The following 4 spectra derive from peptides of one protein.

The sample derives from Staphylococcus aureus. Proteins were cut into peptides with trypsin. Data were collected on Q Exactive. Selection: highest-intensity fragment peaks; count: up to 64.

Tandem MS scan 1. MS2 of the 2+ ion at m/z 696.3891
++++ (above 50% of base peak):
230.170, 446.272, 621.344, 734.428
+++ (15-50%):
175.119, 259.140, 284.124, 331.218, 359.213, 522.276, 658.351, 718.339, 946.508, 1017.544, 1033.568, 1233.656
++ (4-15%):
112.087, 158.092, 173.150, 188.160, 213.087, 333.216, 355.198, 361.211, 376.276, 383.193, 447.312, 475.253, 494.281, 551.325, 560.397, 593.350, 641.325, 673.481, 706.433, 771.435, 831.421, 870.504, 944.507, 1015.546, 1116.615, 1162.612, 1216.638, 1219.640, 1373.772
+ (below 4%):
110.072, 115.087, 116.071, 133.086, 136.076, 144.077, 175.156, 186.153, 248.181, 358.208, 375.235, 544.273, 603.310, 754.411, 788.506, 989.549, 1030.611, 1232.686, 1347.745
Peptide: [+229.1629]-EYVLPDAVTR
P(correct): 0.99
Also possible: none in contention
Marked peaks:
446.272,y4
734.428,b4
230.170,tag ion
621.344,b3
946.508,b6
522.276,b2
175.119,y1
359.213,b1
1033.568,y9
658.351,y6
1017.544,b7
331.218,a1
259.140,y2-17
284.124,int PDA
771.435,y7
870.504,y8
213.087,int PD
593.350,a3
494.281,a2
158.092,y1-17
641.325,y6-17
383.193,int PDAV
1116.615,b8
706.433,a4
112.087,R-17 immonium
358.208,y3-17
544.273,y5-17
375.235,y3
136.076,Y immonium
754.411,y7-17
989.549,a7

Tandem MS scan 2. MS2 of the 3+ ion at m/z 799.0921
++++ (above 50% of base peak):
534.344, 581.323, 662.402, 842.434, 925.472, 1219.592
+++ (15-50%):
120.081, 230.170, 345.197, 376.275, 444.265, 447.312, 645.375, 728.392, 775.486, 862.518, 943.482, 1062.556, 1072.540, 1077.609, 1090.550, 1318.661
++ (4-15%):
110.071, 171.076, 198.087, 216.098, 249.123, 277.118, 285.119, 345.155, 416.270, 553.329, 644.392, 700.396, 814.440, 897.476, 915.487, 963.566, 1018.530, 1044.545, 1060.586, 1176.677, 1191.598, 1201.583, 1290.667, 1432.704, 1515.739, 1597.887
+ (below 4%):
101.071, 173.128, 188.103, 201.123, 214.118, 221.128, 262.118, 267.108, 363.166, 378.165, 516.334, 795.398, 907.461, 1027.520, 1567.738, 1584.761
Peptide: [+229.1629]-DVHFNTFEVNTSLQSAK[+229.1629]
P(correct): 0.99
Also possible: none in contention
Marked peaks:
1219.592,b8
925.472,b6-18
534.344,y3
581.323,b3
842.434,b5
662.402,y4
943.482,b6
376.275,y1
447.312,y2
728.392,b4
862.518,y6
775.486,y5
230.170,tag ion
444.265,b2
1318.661,b9
1072.540,b7-18
1062.556,a7
120.081,F immonium
1090.550,b7
645.375,y4-17
1077.609,y8
345.197,b1
644.392,y4-18
553.329,a3
1191.598,a8
963.566,y7
216.098,int NT
1432.704,b10
1201.583,b8-18
915.487,a6
814.440,a5
700.396,a4
110.071,H immonium
198.087,int NT-18
277.118,int FE
416.270,a2
1060.586,y8-17
1290.667,a9
1176.677,y9
345.155,int FNT-18
1515.739,b11-18
249.123,int TF
363.166,int FNT
101.071,Q immonium
378.165,int TFE
221.128,int TF-28
516.334,y3-18
188.103,int NT-28
173.128,int SL-28
214.118,int VN
262.118,int FN
201.123,int SL

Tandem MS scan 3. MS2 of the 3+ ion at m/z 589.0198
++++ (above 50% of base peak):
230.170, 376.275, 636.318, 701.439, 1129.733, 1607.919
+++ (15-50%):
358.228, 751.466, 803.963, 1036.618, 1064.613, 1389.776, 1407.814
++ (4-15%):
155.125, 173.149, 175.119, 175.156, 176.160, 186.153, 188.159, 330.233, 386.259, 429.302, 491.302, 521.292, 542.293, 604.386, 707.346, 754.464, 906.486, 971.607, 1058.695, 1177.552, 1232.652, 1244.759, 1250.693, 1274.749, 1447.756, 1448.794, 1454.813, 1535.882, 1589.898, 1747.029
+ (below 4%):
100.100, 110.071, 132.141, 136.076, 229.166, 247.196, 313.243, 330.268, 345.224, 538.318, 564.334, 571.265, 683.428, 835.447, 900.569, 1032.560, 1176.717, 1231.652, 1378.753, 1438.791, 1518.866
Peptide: [+229.1629]-QYDAK[+229.1629]PLDK[+229.1629]
P(correct): 0.99
Also possible: none in contention
Marked peaks:
230.170,tag ion
701.439,y4
636.318,b3
376.275,y1
1129.733,y6
1064.613,b5
358.228,b1
1389.776,b8
1407.814,y8
1036.618,a5
491.302,y2
330.233,a1
429.302,int AK[+229.1629]
521.292,b2
604.386,y3
1058.695,y5
1244.759,y7
1274.749,b7
683.428,y4-18
136.076,Y immonium

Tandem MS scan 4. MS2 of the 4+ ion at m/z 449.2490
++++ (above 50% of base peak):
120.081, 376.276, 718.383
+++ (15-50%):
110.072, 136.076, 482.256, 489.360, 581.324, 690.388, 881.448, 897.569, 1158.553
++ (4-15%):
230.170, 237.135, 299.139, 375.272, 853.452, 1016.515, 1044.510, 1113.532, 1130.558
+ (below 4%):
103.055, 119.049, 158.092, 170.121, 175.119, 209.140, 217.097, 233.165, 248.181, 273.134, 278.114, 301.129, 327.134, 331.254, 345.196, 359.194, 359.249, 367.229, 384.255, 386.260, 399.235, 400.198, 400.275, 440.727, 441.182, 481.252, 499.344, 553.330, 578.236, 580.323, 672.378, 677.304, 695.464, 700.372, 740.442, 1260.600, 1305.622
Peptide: [+229.1629]-HDVHYYNFIK[+229.1629]
P(correct): 0.99
Also possible: none in contention
Marked peaks:
376.276,y1
718.383,b4
120.081,F immonium
581.324,b3
482.256,b2
110.072,H immonium
881.448,b5
690.388,a4
136.076,Y immonium
1158.553,b7
489.360,y2
230.170,tag ion
853.452,a5
1044.510,b6
1016.515,a6
299.139,int YY-28
1130.558,a7
237.135,int VH
553.330,a3
400.198,int VHY
327.134,int YY
359.249,y1-17
301.129,int HY
278.114,int YN
1305.622,b8
367.229,b1
273.134,int HY-28
700.372,b4-18
209.140,int VH-28
578.236,int HYYN

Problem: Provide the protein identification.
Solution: 3'-5' exonuclease DinG (dinG, Q99U34).

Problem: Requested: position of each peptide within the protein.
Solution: QYDAKPLDK (201-209), HDVHYYNFIK (404-413), DVHFNTFEVNTSLQSAK (670-686), EYVLPDAVTR (825-834).

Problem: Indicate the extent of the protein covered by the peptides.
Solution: Residue count: 46 covered of 897 total (5%).